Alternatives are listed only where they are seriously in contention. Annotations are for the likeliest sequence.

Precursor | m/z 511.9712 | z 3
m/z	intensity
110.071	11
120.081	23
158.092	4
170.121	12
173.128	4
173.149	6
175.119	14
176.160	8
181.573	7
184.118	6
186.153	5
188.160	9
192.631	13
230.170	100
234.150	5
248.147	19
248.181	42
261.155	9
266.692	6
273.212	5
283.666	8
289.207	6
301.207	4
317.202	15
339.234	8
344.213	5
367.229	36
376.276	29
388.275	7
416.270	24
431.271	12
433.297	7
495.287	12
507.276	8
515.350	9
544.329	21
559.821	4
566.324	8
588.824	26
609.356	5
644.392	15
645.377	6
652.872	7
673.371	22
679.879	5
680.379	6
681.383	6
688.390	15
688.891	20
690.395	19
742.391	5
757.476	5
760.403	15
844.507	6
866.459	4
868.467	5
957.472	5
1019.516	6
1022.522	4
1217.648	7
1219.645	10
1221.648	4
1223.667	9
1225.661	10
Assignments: 230.170 is tag ion, 266.692 is y2(2+), 317.202 is a1, 376.276 is y1, 431.271 is y5(2+), 515.350 is y2-NH3, 644.392 is y3-NH3, 645.377 is a4, 673.371 is b4, 742.391 is b5-H2O, 757.476 is y4-NH3, 760.403 is b5, 844.507 is y5-NH3
Assignment: [TMT6plex]-DLTNSLERK[TMT6plex] 98%
Modified residues: a TMT 6/10/11-plex tag on the N-terminus and a TMT 6/10/11-plex tag on K9
Bond coverage: 4 of 8
Source protein: TNFAIP3 interacting protein 3 (Tnip3, A0A1D5RMN0)
Protein positions: 94-102
Protein's organism: Mus musculus
Precursor neutral mass: 1532.892 Da

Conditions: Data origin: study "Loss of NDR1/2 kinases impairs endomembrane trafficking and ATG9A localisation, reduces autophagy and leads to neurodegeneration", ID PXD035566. Sample source (organism): Mus musculus. Sample details: strain: C57BL/6J background; material: hippocampus; time: postnatal day 20; extract: total proteome (phospho-enrichment flow-through), high-pH reversed-phase fraction; tmt mix: 5 control and 5 Ndr1/2 double knockout hippocampi; fraction: high-pH fraction 4. The proteins were cleaved with trypsin. Measured on Orbitrap Eclipse (HCD).